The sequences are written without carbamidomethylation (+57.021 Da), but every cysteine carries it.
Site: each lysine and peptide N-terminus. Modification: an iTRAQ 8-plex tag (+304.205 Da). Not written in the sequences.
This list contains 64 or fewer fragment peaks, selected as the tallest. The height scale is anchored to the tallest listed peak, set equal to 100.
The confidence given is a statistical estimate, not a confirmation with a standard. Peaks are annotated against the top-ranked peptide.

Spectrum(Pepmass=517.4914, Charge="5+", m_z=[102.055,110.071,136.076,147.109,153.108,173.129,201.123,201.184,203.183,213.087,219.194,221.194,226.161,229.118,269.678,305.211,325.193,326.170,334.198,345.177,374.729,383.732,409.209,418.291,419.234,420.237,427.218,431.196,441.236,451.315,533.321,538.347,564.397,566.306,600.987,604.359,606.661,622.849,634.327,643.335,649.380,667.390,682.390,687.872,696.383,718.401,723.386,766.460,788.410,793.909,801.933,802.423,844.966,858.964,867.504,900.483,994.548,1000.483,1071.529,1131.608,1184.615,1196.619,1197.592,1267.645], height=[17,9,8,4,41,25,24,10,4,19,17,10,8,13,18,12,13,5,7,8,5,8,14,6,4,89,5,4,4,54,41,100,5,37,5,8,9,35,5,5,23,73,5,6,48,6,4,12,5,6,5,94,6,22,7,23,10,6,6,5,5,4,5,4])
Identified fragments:
ion	m/z
immonium E	102.055
immonium H	110.071
immonium Y	136.076
internal TV-CO	173.129
internal TV	201.123
internal PD	213.087
y1^2	226.161
internal DI	229.118
y2^2	269.678
intact tag	305.211
y3-H2O^2	325.193
internal PDI	326.170
y3^2	334.198
y4-H2O^2	374.729
y4^2	383.732
b1	420.237
internal PDIT	427.218
y1	451.315
b2	533.321
y2	538.347
b7^2	566.306
b3	604.359
b8^2	622.849
y3-H2O	649.380
y3	667.390
b9-NH3^2	687.872
b9^2	696.383
b4	718.401
y4	766.460
b11-NH3^2	793.909
b11^2	802.423
b12^2	858.964
y5	867.504
b13-H2O^2	900.483
b6	994.548
b7	1131.608
Shortlist:
#1 DIANYLHIFPDITVESK (99%)
Formula: C105[13C]14H187N27[15N]2O34; Theoretical neutral mass: 2582.4206 Da; Precursor error: +0.0 ppm; Backbone bonds with an ion: 14 of 16; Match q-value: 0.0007; Protein: J domain-containing protein (PHATRDRAFT_27039, B7FXR6); Measured neutral mass: 2582.421 Da; Stretches of unproven order: Y5-L6, P10-D11

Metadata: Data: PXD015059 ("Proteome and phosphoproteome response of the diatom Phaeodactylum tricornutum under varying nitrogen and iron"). Species sampled: Phaeodactylum tricornutum. Sample conditions: material: cells. Protease: trypsin. Instrument = LTQ Orbitrap Velos.